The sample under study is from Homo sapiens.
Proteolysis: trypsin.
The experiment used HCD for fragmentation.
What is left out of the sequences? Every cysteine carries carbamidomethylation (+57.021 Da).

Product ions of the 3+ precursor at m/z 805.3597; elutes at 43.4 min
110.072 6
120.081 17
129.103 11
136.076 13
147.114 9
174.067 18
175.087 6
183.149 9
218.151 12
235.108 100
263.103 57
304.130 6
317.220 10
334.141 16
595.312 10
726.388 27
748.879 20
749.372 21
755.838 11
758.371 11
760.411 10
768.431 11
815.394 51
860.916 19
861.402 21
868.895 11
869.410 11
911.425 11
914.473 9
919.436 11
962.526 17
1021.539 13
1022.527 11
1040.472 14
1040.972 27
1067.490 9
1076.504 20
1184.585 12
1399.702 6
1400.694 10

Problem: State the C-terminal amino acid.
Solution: Lysine (K).

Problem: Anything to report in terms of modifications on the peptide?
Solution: Yes. To report: deamidation on N13.

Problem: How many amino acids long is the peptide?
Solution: Residues: 21.

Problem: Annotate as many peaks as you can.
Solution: 147.114 [y1+] | 218.151 [y2+] | 317.220 [y3+] | 595.312 [y5+] | 758.371 [y6+] | 815.394 [y7+] | 914.473 [y8+] | 868.895 [y15++] | 919.436 [y16++] | 1040.972 [y18++] | 1076.504 [y19++] | 263.103 [b2+] | 334.141 [b3+] | 129.103 [y1-H2O+] | 1067.490 [y19-H2O++] | 235.108 [a2+] | 110.072 [imm. H] | 120.081 [imm. F] | 136.076 [imm. Y]

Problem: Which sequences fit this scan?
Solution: DFAGWTPLHEACN(deam)VGYYDVAK (high, 90%)